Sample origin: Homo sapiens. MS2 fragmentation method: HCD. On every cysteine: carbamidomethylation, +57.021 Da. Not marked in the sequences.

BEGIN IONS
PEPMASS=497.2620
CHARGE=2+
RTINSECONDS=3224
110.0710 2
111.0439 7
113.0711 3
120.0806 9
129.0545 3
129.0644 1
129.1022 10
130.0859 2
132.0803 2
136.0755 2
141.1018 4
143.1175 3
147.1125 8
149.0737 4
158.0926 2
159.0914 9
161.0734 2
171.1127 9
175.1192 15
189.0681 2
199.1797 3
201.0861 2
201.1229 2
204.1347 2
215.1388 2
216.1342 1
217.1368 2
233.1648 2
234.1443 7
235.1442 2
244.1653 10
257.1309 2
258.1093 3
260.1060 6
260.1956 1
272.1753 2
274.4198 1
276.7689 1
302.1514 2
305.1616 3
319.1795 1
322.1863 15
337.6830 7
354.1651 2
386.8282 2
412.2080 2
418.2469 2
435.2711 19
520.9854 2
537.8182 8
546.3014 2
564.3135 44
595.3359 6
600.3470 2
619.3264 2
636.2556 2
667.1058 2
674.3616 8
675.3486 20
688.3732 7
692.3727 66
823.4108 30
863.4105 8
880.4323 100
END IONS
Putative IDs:
- LGMQELFR (prob. 0.99)
PTMs: none | Calculated monoisotopic mass: 992.5113 Da | Precursor error: -1.9 ppm | Matched intensity: 74% | Bond coverage: 7 of 7 | Protein match: THO complex subunit 3 (THOC3, Q96J01) | Position in protein: 36-43 | Protein's organism: Homo sapiens | Precursor neutral mass: 992.509 Da
Peak annotations: {"y1": 175.1192, "y2": 322.1863, "y3": 435.2711, "y4": 564.3135, "y5": 692.3727, "y6": 823.4108, "y6++": 412.2080, "y7": 880.4323, "b2": 171.1127, "b3": 302.1514, "y1-NH3": 158.0926, "y2-NH3": 305.1616, "y3-NH3": 418.2469, "y4-H2O": 546.3014, "y5-H2O": 674.3616, "y5-NH3": 675.3486, "y5-H2O++": 337.6830, "y7-NH3": 863.4105, "a2": 143.1175, "internal GM-CO": 161.0734, "internal GM": 189.0681, "internal QE": 258.1093, "internal MQ": 260.1060, "Imm-F": 120.0806}